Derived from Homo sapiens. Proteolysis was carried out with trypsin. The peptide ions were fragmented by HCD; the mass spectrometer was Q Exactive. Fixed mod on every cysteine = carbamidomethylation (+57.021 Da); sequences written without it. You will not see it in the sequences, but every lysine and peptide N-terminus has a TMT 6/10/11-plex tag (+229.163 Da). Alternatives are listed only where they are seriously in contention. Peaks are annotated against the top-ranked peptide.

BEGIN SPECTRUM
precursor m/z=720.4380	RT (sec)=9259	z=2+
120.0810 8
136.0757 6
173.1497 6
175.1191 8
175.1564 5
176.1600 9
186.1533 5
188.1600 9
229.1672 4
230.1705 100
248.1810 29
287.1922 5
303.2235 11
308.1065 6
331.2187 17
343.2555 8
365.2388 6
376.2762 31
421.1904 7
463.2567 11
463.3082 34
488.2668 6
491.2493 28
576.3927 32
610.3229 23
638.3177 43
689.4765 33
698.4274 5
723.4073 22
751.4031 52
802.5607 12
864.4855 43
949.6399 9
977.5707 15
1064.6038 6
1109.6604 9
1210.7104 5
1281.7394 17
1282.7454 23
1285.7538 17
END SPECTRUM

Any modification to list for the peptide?
None.

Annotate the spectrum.
376.28 = y1, 463.31 = y2, 576.39 = y3, 689.48 = y4, 802.56 = y5, 1109.66 = y7, 331.22 = b1, 491.25 = b2, 638.32 = b3, 751.40 = b4, 864.49 = b5, 977.57 = b6, 1064.60 = b7, 303.22 = a1, 463.26 = a2, 610.32 = a3, 723.41 = a4, 308.11 = internal CF, 421.19 = internal CFI, 120.08 = imm F, 230.17 = intact tag

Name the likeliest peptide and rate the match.
  TCFIILSK | 0.99

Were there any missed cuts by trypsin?
It has none.

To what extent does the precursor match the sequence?
-0.6 ppm, based on a calculated m/z of 720.4385.

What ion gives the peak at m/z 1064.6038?
m/z 1064.6038 is labelled b7, which refers to the first 7 residues (TCFIILS), charge 1+.

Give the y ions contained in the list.
y1, y2, y3, y4, y5 and y7.